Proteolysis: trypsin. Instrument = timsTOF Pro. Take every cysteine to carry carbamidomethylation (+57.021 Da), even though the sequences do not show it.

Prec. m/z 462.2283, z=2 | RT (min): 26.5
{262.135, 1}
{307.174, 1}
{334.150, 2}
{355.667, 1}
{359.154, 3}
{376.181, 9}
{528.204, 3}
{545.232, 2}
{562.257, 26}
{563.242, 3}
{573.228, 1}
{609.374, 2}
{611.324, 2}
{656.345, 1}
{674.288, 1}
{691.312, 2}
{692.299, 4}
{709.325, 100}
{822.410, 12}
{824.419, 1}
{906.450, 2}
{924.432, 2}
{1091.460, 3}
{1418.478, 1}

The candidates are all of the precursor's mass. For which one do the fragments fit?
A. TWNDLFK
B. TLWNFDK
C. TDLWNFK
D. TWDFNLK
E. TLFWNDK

E
Matched b and y ions by option: 1 for A, 3 for B, 1 for C, 1 for D and 5 for E.

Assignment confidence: secure, 99%
Ion assignments:
- y(2), 262.135
- y(3), 376.181
- y(4), 562.257
- y(5), 709.325
- y(6), 822.410
- y(3)-17, 359.154
- y(4)-17, 545.232
- y(5)-18, 691.312
- y(5)-17, 692.299
- FW internal, 334.150